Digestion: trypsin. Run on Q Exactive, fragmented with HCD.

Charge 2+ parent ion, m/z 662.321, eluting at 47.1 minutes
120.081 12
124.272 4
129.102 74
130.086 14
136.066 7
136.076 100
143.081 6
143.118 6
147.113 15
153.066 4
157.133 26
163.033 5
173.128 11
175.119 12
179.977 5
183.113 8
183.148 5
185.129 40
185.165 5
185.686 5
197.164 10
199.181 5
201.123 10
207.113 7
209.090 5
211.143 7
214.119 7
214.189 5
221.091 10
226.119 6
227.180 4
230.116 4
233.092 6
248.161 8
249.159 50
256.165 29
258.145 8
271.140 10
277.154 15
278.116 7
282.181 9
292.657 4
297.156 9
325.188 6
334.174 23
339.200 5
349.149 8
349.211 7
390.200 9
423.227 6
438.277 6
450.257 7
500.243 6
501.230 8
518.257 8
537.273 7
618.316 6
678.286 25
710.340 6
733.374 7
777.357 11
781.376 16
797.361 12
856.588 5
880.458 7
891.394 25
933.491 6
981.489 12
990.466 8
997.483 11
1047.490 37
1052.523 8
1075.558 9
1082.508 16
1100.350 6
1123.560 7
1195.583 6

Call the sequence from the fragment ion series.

Precursor (2+) at m/z 662.321: neutral mass 1322.627 Da.

In the y series, reading runs from the C-terminus and begins at water plus a proton (19.018):
y1 147.113: +128.095 = K
y3 390.200: +243.087 = possibly D + Q, or E + N, or G + W
y4 518.257: +128.057 = Q
y5 678.286: +160.029 = C(+57.02)
y6 777.357: +99.071 = V
y7 891.394: +114.037 = N
y8 990.466: +99.072 = V
y9 1047.490: +57.024 = G
MH+ exceeds the last y ion by 276.14, corresponding to possibly L/I + Y

Starting from a proton (1.007), the b series reads from the N-terminus:
b2 277.154: +276.147 = possibly L/I + Y
b3 334.174: +57.020 = G

Sequence with mass gaps: [276.147]GVNVC(+57.02)Q[243.087]K.

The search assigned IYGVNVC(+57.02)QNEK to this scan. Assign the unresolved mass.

The gap of 276.147 is IY, calculated 276.147.
The gap of 243.087 is NE, calculated 243.086.
The whole peptide comes to 1322.629 Da, against 1322.627 measured.

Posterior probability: 99%
Ions assigned:
m/z 136.08: Imm-Y
m/z 129.10: y1-H2O
m/z 249.16: a2
m/z 1047.49: y9
m/z 891.39: y7
m/z 678.29: y5
m/z 334.17: b3
m/z 277.15: b2
m/z 147.11: y1
m/z 130.09: y1-NH3
m/z 777.36: y6
m/z 271.14: int(GVN)
m/z 390.20: y3
m/z 990.47: y8
m/z 518.26: y4
m/z 258.15: y2-H2O
m/z 501.23: y4-NH3
m/z 500.24: y4-H2O